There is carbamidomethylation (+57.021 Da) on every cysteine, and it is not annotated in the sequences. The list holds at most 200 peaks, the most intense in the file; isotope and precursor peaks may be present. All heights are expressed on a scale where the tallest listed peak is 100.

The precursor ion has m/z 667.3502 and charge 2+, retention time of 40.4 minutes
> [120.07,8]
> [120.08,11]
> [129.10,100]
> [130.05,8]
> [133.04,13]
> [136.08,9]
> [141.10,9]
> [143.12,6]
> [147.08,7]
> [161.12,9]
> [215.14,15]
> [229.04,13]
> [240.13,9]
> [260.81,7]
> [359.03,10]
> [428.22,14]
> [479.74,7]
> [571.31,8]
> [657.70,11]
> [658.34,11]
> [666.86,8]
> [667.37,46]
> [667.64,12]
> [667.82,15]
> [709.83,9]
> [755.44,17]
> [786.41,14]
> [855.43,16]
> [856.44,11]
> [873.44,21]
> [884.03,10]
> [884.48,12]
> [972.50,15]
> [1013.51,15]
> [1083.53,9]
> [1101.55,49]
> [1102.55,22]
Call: KSQLNSQSVEIT, confident
Formula: C55H96N16O22; Share of listed intensity explained: 34%; Backbone bonds with an ion: 7 of 11; Source protein: General vesicular transport factor p115 (USO1, O60763); Location: 798-809; Order not fixed by the main ion series: K1-N5
Ion assignments: 120.07 (y(1)); 571.31 (b(5)); 658.34 (b(6)); 786.41 (b(7)); 873.44 (b(8)); 972.50 (b(9)); 1101.55 (b(10)); 215.14 (y(2)-H2O); 855.43 (b(8)-H2O); 428.22 (b(8)-H2O++); 1083.53 (b(10)-H2O); 1102.55 (b(10) iso1)

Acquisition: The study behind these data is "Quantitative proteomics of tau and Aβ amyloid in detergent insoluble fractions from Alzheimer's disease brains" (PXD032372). Taxon: Homo sapiens. Sample conditions: material: frontal cortex; clinical group: Alzheimer's disease. Proteolytic enzyme: Lys-N. Peptides were fragmented with HCD and the spectra were recorded on Orbitrap Eclipse.